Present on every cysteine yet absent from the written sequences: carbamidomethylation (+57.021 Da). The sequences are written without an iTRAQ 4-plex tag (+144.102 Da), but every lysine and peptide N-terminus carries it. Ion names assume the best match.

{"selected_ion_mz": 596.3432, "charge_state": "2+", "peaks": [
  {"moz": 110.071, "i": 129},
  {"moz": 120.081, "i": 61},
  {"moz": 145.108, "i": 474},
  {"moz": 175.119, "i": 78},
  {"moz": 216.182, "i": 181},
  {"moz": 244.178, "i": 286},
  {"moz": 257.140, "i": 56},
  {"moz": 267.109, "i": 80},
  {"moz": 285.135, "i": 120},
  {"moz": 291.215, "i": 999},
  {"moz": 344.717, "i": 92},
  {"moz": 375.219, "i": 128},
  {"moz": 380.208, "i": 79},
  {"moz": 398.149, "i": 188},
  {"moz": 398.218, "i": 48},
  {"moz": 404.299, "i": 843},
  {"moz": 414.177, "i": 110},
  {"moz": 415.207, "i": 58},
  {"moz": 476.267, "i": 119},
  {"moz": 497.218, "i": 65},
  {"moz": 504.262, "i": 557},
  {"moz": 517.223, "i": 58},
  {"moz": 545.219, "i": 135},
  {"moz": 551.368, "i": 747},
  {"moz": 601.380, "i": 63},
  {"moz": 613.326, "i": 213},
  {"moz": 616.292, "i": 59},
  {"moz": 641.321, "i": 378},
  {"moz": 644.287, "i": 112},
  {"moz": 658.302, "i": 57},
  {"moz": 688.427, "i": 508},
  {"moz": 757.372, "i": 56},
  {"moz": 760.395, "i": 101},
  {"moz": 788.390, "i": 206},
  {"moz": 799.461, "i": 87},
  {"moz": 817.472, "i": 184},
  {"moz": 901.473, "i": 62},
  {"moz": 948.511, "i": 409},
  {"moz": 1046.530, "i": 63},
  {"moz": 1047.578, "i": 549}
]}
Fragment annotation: 291.215: y1 +K, 404.299: y2 +I, 551.368: y3 +F, 688.427: y4 +H, 344.717: y4^2, 817.472: y5 +E, 948.511: y6 +M, 244.178: b1 +V, 375.219: b2 +M, 504.262: b3 +E, 641.321: b4 +H, 788.390: b5 +F, 901.473: b6 +I, 799.461: y5-18, 216.182: a1, 476.267: a3, 613.326: a4, 760.395: a5, 257.140: HF-28 internal, 267.109: EH internal, 285.135: HF internal, 398.149: MEH internal, 398.218: HFI internal, 414.177: EHF internal, 545.219: MEHF internal, 110.071: imm(H), 120.081: imm(F), 145.108: tag ion
Interpretation: VMEHFIK, probability 0.99
Mods: only the fixed ones
Molecular formula: C50[13C]6H90N12[15N]2O12S
Explained intensity: 85%
From protein: Endoplasmic reticulum chaperone BiP (Hspa5, P20029)
Position in protein: 263-269

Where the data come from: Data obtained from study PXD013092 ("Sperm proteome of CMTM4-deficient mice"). Origin (species): Mus musculus. Sample conditions: material: sperm; itraq mix: Cmtm4 knockout and wild type. The digest was prepared with trypsin. Acquisition was done on Q Exactive.